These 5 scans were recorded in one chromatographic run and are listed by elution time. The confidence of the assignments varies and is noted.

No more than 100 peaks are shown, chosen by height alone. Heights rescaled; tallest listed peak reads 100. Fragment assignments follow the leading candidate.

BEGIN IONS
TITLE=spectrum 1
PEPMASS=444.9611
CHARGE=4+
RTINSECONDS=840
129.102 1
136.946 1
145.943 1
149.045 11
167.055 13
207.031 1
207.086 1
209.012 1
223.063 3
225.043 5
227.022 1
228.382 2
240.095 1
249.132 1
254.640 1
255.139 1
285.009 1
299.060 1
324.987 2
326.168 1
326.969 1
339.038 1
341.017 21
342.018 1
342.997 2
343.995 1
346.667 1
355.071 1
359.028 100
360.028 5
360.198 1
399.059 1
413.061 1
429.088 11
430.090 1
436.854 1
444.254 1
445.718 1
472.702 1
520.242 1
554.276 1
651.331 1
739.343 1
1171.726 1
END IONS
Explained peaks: no ion series assigned
Proposed peptide: unassigned

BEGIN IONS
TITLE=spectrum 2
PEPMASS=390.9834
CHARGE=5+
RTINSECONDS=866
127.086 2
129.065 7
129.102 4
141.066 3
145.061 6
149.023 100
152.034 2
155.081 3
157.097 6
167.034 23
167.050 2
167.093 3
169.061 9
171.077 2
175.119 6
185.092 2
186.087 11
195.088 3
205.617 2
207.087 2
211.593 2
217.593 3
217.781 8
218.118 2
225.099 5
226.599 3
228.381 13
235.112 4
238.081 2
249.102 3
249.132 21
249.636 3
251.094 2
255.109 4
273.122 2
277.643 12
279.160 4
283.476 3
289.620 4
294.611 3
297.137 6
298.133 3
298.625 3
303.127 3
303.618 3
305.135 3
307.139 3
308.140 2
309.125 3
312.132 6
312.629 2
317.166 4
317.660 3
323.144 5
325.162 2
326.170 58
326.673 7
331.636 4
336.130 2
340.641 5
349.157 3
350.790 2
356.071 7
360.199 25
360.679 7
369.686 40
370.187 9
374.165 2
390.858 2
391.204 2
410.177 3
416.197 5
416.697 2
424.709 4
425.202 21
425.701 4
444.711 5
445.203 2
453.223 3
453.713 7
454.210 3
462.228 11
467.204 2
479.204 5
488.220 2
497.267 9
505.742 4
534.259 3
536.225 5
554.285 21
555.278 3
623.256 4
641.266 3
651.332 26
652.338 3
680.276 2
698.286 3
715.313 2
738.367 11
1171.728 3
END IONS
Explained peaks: [(175.119, "y1 +R"), (360.199, "y3 +GQ"), (497.267, "y4 +H"), (249.132, "y4++"), (554.285, "y5 +G"), (277.643, "y5++"), (651.332, "y6 +P"), (326.170, "y6++"), (217.781, "y6+++"), (738.367, "y7 +S"), (369.686, "y7++"), (462.228, "y9++ +GQ"), (505.742, "y10++ +S"), (534.259, "y11++ +G"), (317.660, "y6-NH3++"), (360.679, "y7-H2O++"), (424.709, "y8-H2O++"), (425.202, "y8-NH3++"), (453.223, "y9-H2O++"), (453.713, "y9-NH3++"), (186.087, "b4-NH3++"), (127.086, "internal PG-CO"), (145.061, "internal SG"), (155.081, "internal PG"), (157.097, "internal SP-CO"), (167.093, "internal GH-CO"), (185.092, "internal SP"), (195.088, "internal GH"), (207.087, "internal HS-H2O"), (225.099, "internal HS"), (312.132, "internal HSS"), (323.144, "internal GQH"), (410.177, "internal GQHS"), (218.118, "y6+++ iso1"), (249.636, "y4++ iso1"), (326.673, "y6++ iso1"), (370.187, "y7++ iso1"), (425.701, "y8-NH3++ iso1"), (652.338, "y6 iso1")]
Proposed peptide: SSGRGQHSSGSGQSPGHGQR
Confidence: 99%
Could also be: none
Cleavages seen: 9 of 19

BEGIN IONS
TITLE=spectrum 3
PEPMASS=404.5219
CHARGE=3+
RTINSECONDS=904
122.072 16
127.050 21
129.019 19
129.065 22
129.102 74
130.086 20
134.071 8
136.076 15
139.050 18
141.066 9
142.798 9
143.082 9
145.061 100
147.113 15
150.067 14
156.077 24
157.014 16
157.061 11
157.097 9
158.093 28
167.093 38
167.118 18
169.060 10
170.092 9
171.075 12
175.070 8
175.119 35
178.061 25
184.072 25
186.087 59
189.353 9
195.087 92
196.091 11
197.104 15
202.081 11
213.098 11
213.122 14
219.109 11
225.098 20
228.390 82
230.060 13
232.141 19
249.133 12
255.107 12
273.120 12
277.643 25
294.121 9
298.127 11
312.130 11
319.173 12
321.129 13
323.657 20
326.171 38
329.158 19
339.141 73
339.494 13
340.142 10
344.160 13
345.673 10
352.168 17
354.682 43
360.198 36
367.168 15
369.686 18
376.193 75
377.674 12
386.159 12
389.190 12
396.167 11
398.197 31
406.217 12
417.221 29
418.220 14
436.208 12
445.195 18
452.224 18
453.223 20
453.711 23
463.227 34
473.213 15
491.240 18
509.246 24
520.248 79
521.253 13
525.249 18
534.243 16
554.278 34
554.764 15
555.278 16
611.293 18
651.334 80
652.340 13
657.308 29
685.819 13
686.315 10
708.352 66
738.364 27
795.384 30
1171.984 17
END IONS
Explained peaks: [(175.119, "y1 +R"), (360.198, "y3 +GQ"), (249.133, "y4++ +H"), (554.278, "y5 +G"), (277.643, "y5++"), (651.334, "y6 +P"), (326.171, "y6++"), (738.364, "y7 +S"), (369.686, "y7++"), (145.061, "b2 +GS"), (202.081, "b3 +G"), (158.093, "y1-NH3"), (453.223, "y9-H2O++"), (453.711, "y9-NH3++"), (525.249, "y11-H2O++"), (127.050, "b2-H2O"), (184.072, "b3-H2O"), (255.107, "internal SGQ-H2O"), (273.120, "internal SGQ"), (555.278, "y5 iso1"), (652.340, "y6 iso1")]
Proposed peptide: GSGSGQSPGHGQR
Confidence: 95%
Could also be: none
Cleavages seen: 8 of 12

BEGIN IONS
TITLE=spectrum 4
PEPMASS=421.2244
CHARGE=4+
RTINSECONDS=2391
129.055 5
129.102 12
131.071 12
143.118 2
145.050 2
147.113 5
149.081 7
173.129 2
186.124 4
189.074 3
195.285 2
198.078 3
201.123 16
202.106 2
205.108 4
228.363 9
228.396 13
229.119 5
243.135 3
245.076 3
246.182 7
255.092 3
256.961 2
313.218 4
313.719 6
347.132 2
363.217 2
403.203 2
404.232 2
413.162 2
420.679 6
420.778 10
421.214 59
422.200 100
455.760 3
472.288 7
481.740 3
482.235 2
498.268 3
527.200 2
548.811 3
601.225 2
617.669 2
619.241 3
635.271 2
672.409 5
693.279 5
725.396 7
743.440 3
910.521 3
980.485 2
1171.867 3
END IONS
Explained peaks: [(147.113, "y1 +K"), (246.182, "y2 +V"), (498.268, "y4 +HD"), (725.396, "y7 +GAV"), (910.521, "y9 +GK"), (455.760, "y9++"), (548.811, "y11++ +SV"), (229.119, "b2 +VE"), (129.102, "y1-H2O"), (201.123, "a2")]
Proposed peptide: VEDLESVGKGAVHDVK
Confidence: 90%
Could also be: none
Cleavages seen: 7 of 15

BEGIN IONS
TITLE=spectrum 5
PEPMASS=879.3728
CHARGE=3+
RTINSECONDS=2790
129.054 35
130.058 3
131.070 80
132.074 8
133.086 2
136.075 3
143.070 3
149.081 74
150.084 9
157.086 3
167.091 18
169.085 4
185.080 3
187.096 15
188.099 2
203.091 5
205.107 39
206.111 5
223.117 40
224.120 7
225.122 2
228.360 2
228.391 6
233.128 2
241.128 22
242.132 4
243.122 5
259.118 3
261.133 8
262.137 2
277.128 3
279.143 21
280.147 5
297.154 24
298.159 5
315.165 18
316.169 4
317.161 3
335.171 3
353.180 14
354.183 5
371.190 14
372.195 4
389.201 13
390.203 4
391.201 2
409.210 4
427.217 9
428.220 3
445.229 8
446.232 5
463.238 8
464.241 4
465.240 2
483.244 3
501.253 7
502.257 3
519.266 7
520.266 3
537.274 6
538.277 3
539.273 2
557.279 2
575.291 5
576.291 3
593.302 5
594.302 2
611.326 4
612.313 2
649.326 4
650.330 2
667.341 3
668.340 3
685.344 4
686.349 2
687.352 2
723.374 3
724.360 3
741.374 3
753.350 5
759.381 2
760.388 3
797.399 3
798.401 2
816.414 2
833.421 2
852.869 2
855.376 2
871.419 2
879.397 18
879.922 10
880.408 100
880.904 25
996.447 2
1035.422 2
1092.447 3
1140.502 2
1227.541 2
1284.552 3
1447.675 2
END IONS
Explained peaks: [(753.350, "y7"), (996.447, "y9 +GW"), (1140.502, "y11 +GS"), (1227.541, "y12 +S"), (1284.552, "y13 +G"), (1035.422, "b11"), (1092.447, "b12 +G"), (167.091, "a2"), (136.075, "immonium Y")]
Proposed peptide: HGSGSGQSSSYGPYGSGSGWSSSRGPY
Confidence: 90%
Could also be: none
Cleavages seen: 7 of 26

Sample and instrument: The study covers Homo sapiens and Mus musculus. Lysates of differentiated neurons immunoprecipitated with antibody-coupled magnetic beads (ORF1p or IgG), on-bead trypsin/LysC digestion, C18 StageTip cleanup; nanoLC C18 50 cm, Orbitrap Exploris 480, DDA (LUHMES) or DIA (MN9D). Recorded for this sample: material: differentiated dopaminergic neurons. The protease here was trypsin. Data were collected with HCD fragmentation on Orbitrap Exploris 480.